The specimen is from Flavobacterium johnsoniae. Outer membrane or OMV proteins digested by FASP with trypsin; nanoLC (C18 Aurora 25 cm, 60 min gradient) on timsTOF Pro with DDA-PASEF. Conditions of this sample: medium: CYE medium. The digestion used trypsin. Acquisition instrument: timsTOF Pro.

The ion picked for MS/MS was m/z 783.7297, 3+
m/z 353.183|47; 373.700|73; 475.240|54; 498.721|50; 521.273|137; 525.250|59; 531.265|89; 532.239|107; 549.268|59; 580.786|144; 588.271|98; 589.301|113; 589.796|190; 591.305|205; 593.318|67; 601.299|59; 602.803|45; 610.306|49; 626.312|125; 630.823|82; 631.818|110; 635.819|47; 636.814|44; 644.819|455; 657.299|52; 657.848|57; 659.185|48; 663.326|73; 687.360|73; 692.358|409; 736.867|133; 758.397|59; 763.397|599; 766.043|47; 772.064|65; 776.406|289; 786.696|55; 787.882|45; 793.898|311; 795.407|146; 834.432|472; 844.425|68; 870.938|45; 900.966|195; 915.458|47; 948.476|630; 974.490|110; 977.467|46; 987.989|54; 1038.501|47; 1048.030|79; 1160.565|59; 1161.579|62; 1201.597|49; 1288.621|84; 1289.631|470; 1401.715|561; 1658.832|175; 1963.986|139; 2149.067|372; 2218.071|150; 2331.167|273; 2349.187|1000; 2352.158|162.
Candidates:
1) LSGQYARPTDAQINAATSQTQK (99%)
Mass error: -2.0 ppm; Explained intensity: 65%; Cleavages seen: 11 of 21; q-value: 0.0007; Neutral mass: 2348.167 Da; Specificity: one end was not made by the enzyme; Residues whose order the peaks leave open: L1-S2, G3-Q4, A6-R7, P8-A11, S18-K22
Labelled peaks: 521.273 (a5), 532.239 (b5-NH3), 549.268 (b5), 580.786 (b11++), 591.305 (y5), 626.312 (int(PTDAQI)), 635.819 (b12-H2O++), 644.819 (b12++), 692.358 (y6), 758.397 (b7-H2O), 763.397 (y7), 776.406 (b7), 793.898 (b15++), 834.432 (y8), 870.938 (b17-H2O++), 900.966 (y17++), 948.476 (y9), 1160.565 (b11), 1161.579 (b11 13C), 1288.621 (b12), 1401.715 (b13), 1963.986 (y18), 2149.067 (y20), 2218.071 (y21-H2O), 2349.187 (parent)